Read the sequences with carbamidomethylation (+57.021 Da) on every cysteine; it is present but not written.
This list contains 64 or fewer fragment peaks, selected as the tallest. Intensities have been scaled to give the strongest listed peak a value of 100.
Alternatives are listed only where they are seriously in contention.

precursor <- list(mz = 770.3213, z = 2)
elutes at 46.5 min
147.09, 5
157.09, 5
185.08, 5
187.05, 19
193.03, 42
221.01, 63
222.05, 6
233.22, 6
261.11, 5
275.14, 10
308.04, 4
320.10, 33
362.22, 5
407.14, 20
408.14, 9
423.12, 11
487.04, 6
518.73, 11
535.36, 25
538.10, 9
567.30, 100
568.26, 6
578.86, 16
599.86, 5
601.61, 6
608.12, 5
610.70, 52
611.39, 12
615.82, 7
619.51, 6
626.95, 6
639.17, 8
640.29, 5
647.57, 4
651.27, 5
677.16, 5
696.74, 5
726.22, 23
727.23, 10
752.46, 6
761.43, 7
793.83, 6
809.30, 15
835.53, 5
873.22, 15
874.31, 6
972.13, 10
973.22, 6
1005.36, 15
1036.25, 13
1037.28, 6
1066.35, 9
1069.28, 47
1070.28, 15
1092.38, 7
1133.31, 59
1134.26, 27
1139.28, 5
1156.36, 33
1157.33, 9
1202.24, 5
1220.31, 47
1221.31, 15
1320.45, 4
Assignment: GYVSPYM(ox)STDM(ox)EK
Probability: 0.99
Other candidates: -
Modifications: oxidation on M7 and oxidation on M11
Formula: C65H98N14O25S2
Calculated monoisotopic mass: 1538.6269 Da
Intensity explained: 60%
From protein: Chaperonin GroEL (groEL, D6GT67)
Neutral mass: 1538.628 Da
Stretches of unproven order: G1-Y2, M11-E12
Fragment ions:
- y9^2+, 567.30
- b2, 221.01
- y9, 1133.31
- y10^2+, 610.70
- y10, 1220.31
- a2, 193.03
- b3, 320.10
- y9 isotope, 1134.26
- y6, 726.22
- b4, 407.14
- y7, 873.22
- y10 isotope, 1221.31
- y8, 1036.25
- y8^2+, 518.73
- y3, 423.12
- y6 isotope, 727.23
- y4, 538.10
- y5, 639.17
- precursor-H2O^2+, 761.43
- y7 isotope, 874.31
- y8 isotope, 1037.28
- y1, 147.09
- y11-H2O^2+, 651.27

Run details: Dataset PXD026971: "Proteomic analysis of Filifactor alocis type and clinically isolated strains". The sample was sourced from Filifactor alocis. Conditions of this sample: material: cells; medium: fastidious anaerobe agar; time: 3 days; extract: tryptic digest (PreOmics iST). enzyme=trypsin. These are HCD spectra acquired on Orbitrap Fusion. Fragment masses are of low resolution, good to about 0.5 m/z.